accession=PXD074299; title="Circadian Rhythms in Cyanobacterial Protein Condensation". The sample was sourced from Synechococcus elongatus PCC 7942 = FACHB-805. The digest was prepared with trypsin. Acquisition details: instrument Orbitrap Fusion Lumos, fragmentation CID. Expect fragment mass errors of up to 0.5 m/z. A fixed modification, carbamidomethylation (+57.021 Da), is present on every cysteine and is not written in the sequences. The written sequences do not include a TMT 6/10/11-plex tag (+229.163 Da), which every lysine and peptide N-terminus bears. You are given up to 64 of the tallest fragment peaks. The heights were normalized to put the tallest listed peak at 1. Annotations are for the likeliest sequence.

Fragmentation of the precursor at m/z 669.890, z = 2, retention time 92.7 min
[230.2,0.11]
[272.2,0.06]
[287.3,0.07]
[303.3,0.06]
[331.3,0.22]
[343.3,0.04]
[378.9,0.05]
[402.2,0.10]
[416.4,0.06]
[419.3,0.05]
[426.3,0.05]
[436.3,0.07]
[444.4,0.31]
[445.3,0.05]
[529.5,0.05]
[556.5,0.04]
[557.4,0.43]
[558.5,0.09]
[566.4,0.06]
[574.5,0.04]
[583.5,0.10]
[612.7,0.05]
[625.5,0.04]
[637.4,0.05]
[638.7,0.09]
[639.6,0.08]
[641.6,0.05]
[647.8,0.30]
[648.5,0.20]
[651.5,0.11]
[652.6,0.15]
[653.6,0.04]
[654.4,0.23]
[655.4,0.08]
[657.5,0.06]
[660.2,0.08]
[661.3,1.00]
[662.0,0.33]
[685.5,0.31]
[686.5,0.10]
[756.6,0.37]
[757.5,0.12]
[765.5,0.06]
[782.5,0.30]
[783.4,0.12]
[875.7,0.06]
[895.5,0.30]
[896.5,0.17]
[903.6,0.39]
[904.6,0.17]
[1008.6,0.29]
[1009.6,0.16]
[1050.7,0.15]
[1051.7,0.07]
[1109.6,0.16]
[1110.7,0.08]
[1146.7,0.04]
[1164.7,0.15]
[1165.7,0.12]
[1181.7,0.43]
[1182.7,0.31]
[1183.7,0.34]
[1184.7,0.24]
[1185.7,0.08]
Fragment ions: 436.3 y3 +FNR, 583.5 y4 +F, 654.4 y5 +A, 782.5 y6 +Q, 895.5 y7 +L, 1008.6 y8 +L, 331.3 b1 +T, 444.4 b2 +L, 557.4 b3 +L, 685.5 b4 +Q, 756.6 b5 +A, 903.6 b6 +F, 1050.7 b7 +F, 1164.7 b8 +N, 272.2 y2-NH3, 419.3 y3-NH3, 566.4 y4-NH3, 637.4 y5-NH3, 765.5 y6-NH3, 426.3 b2-H2O, 1146.7 b8-H2O, 303.3 a1, 416.4 a2, 529.5 a3, 657.5 a4, 875.7 a6, 661.3 p-H2O++, 445.3 b2 iso1, 558.5 b3 iso1, 655.4 y5 iso1, 686.5 b4 iso1, 757.5 b5 iso1, 783.4 y6 iso1, 896.5 y7 iso1, 904.6 b6 iso1, 1009.6 y8 iso1, 1051.7 b7 iso1, 1165.7 b8 iso1
Leading candidate: TLLQAFFNR
P(correct): 0.99
Modifications: only the fixed ones | Elemental formula: C60[13C]4H100N15[15N]O15 | Calculated mass: 1337.7659 Da | Matched intensity: 64% | Cleavages seen: 8 of 8 | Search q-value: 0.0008 | Termini: one end was not made by the enzyme | Residues the ladder does not order: none